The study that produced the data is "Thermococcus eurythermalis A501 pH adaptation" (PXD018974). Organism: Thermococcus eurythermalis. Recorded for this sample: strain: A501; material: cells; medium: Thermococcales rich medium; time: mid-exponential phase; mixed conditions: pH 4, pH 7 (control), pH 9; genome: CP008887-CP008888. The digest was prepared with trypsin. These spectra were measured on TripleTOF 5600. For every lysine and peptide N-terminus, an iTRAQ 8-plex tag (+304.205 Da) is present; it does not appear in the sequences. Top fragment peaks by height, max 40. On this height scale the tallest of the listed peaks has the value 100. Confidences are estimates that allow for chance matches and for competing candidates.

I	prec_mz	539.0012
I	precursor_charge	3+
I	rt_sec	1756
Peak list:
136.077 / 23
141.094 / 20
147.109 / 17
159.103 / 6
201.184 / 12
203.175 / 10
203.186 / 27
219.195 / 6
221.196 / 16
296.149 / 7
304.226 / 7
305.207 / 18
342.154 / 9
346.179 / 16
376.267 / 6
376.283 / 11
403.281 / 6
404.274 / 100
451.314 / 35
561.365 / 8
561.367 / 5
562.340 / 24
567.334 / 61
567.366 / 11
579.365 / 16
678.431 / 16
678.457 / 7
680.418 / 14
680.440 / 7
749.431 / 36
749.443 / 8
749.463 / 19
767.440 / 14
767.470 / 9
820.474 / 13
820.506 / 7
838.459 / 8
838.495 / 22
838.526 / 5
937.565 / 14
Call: VYLSAVVQK
ID confidence: 99%
Molecular formula: C61[13C]14H127N17[15N]2O19
Explained intensity: 57%
Bond coverage: 8 of 8
Species: Thermococcus eurythermalis
What each peak is:
404.274,b_1
567.334,b_2
451.314,y_1
562.340,y_2-NH3
136.077,imm(Y)
838.495,b_5
305.207,intact tag
579.365,y_2
937.565,b_6
680.418,b_3
820.474,b_5-H2O
376.283,a_1
767.470,b_4
749.443,b_4-H2O
561.365,y_2-H2O
678.457,y_3